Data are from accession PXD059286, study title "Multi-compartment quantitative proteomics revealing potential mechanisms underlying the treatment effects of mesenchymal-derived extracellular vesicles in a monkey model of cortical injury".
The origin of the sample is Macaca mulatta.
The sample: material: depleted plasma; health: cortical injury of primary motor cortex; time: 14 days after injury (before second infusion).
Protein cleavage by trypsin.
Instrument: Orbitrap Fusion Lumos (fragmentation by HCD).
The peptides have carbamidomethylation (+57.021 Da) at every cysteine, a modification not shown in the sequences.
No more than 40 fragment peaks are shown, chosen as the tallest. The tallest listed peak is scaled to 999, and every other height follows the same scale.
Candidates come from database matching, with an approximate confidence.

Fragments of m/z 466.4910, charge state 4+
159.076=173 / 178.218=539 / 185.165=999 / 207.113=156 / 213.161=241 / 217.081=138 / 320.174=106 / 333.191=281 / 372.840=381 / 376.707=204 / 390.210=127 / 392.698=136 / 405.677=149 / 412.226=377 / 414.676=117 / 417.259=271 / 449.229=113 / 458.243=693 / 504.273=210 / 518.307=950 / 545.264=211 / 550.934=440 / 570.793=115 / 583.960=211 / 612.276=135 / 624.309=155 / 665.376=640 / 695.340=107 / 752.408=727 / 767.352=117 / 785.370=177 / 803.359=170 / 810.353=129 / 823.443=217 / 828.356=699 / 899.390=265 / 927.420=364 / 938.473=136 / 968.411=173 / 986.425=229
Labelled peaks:
| m/z | ion |
|---|---|
| 417.259 | y3+ |
| 518.307 | y4+ |
| 665.376 | y5+ |
| 333.191 | y5++ |
| 752.408 | y6+ |
| 376.707 | y6++ |
| 823.443 | y7+ |
| 412.226 | y7++ |
| 938.473 | y8+ |
| 550.934 | y13+++ |
| 583.960 | y14+++ |
| 213.161 | b2+ |
| 185.165 | a2+ |
| 159.076 | internal AS |
| 217.081 | internal TD |
| 320.174 | internal YR |
| 612.276 | internal YREY |
Suggested sequence: LVYREYTDASFTNRK 99%
Modified residues: none; Elemental formula: C83H127N23O26; Error: +1.4 ppm; Explained intensity: 53%; Bond coverage: 8 of 14; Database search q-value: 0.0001; Measured neutral mass: 1861.935 Da; Order not shown by the fragments: Y3-T7, N13-K15